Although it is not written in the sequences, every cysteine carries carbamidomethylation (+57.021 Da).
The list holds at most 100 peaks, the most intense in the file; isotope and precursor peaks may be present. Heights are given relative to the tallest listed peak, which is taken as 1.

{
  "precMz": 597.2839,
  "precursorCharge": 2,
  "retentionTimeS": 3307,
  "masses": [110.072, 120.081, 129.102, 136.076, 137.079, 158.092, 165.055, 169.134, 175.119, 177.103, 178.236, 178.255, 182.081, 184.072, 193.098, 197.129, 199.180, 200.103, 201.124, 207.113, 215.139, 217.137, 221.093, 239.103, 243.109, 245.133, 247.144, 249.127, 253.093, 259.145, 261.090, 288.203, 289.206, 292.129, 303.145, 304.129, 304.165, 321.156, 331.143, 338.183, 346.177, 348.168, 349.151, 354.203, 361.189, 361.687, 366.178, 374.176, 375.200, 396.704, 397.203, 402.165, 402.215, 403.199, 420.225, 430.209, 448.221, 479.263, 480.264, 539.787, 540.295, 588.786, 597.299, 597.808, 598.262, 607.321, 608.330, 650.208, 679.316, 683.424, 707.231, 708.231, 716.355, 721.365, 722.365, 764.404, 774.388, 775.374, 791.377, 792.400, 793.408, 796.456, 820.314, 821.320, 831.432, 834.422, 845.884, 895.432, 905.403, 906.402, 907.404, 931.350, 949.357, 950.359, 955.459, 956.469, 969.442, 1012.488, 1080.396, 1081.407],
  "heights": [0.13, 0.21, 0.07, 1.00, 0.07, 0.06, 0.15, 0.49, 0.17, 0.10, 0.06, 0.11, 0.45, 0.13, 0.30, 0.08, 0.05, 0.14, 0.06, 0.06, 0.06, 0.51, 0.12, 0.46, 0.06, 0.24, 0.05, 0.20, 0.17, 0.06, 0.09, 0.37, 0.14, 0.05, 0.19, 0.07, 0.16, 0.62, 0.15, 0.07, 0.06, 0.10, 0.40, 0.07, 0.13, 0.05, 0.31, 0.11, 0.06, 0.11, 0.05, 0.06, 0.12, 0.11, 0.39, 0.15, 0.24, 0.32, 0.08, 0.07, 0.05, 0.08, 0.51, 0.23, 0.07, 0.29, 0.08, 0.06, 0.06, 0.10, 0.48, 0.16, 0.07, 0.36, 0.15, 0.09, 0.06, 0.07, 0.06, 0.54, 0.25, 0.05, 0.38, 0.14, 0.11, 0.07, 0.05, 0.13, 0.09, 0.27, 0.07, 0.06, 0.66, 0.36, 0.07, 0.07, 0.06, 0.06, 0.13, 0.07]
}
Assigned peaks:
y1 +Y: 182.08
y2 +G: 239.10
y3 +Y: 402.17
b2 +HD: 253.09
b3 +I: 366.18
b4 +I: 479.26
b5 +Q: 607.32
b5 2+: 304.17
b6 +N: 721.37
b6 2+: 361.19
b7 +A: 792.40
b7 2+: 396.70
b8 +Y: 955.46
b9 +G: 1012.49
y2-H2O: 221.09
b3-H2O: 348.17
b7-H2O: 774.39
b7-NH3: 775.37
a3: 338.18
a7: 764.40
int. AYG: 292.13
int. NAY: 349.15
H immonium: 110.07
Y immonium: 136.08
Y immonium isotope: 137.08
b6 2+ isotope: 361.69
b7 2+ isotope: 397.20
b4 isotope: 480.26
b6 isotope: 722.37
b7 isotope: 793.41
b8 isotope: 956.47
Peptide call: HDIIQNAYGY, 0.99
Theoretical neutral mass: 1192.5513 Da
Matched intensity: 36%
Protein's organism: Moorella thermoacetica
Precursor neutral mass: 1192.553 Da
Cleavage: one end was not made by the enzyme

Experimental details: This one is from Moorella thermoacetica ATCC 39073. Conditions of this sample: strain: ATCC 39073. Enzyme: trypsin. Run on Orbitrap Fusion Lumos, fragmented with HCD.